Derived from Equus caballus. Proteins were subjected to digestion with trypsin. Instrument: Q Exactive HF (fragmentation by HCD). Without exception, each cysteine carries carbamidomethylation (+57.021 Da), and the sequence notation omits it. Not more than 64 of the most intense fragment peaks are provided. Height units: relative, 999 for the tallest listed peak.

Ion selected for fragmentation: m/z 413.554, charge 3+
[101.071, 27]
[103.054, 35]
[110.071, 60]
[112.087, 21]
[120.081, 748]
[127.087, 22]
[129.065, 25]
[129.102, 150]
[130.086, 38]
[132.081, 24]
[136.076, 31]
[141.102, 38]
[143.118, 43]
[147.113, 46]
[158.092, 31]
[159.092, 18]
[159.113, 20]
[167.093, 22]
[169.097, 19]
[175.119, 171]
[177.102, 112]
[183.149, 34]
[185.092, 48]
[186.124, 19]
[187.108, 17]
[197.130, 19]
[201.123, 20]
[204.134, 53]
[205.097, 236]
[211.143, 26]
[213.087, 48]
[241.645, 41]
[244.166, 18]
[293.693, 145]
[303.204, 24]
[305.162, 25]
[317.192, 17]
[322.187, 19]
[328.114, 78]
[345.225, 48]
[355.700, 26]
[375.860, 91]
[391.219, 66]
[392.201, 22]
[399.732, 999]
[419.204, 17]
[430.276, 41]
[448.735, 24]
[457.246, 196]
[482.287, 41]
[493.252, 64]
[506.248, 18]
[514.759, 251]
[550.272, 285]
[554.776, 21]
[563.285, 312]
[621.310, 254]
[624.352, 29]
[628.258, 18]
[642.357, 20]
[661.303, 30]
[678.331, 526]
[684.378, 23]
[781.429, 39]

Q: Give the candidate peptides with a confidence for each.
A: IPDDPDRLAAR
Confidence: confident, 99%

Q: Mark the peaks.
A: 175.119 is y1, 317.192 is y3, 430.276 is y4, 293.693 is y5++, 399.732 is y7++, 457.246 is y8++, 514.759 is y9++, 563.285 is y10++, 375.860 is y10+++, 211.143 is b2, 158.092 is y1-NH3, 684.378 is y6-NH3, 781.429 is y7-NH3, 391.219 is y7-NH3++, 448.735 is y8-NH3++, 506.248 is y9-NH3++, 554.776 is y10-NH3++, 183.149 is a2, 328.114 is internal PDD, 112.087 is imm R-NH3